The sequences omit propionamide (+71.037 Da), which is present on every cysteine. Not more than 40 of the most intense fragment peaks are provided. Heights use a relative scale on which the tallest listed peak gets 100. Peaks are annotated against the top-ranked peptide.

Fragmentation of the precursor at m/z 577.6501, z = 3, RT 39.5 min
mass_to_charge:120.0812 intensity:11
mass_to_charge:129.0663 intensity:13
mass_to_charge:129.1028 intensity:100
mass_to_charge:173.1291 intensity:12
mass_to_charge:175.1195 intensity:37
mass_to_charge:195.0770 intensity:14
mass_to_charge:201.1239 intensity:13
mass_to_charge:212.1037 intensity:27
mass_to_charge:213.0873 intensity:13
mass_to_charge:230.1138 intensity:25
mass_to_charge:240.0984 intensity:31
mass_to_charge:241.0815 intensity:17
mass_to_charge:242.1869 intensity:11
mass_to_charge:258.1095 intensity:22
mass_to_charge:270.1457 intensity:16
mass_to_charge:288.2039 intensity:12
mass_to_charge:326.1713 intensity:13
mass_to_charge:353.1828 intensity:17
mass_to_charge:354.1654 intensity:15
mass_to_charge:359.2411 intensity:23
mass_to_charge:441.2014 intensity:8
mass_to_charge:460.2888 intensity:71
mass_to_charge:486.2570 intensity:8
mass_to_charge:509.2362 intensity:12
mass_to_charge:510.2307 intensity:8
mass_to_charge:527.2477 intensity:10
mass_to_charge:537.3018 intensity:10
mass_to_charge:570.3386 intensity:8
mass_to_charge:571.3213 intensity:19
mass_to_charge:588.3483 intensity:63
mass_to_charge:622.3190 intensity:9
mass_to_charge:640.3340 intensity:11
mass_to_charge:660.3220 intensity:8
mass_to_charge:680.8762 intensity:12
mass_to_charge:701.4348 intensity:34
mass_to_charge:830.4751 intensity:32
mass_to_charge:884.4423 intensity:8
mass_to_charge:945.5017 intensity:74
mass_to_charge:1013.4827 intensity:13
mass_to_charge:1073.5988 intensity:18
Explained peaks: y1 = 175.1195; y2 = 288.2039; y3 = 359.2411; y4 = 460.2888; y5 = 588.3483; y6 = 701.4348; y7 = 830.4751; y8 = 945.5017; y9 = 1073.5988; y9^2+ = 537.3018; y12^2+ = 680.8762; b2 = 258.1095; y5-H2O = 570.3386; y5-NH3 = 571.3213; b2-H2O = 240.0984; b2-NH3 = 241.0815; b3-H2O = 353.1828; b3-NH3 = 354.1654; b4-NH3 = 441.2014; b5-H2O = 527.2477; b6-H2O = 640.3340; b8-NH3 = 884.4423; b9-NH3 = 1013.4827; a2 = 230.1138; internal IS-CO = 173.1291; internal IS = 201.1239; internal LK = 242.1869; internal LKDE = 486.2570
Best match: QEISSLKDELQTALR
Confidence in the match: firm, 99%
Could also be: none
Share of listed intensity explained: 72% | Bonds covered: 11 of 14 | Species: Homo sapiens | Observed mass: 1729.928 Da

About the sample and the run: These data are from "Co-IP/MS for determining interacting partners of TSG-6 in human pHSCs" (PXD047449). In terms of species, the sample is from Homo sapiens. The sample: material: primary hepatic stellate cells; treatment: vehicle (PBS); time: 2 h; extract: anti-His tag co-immunoprecipitation. The protease here was trypsin. How were the spectra acquired? On Orbitrap Fusion, using HCD.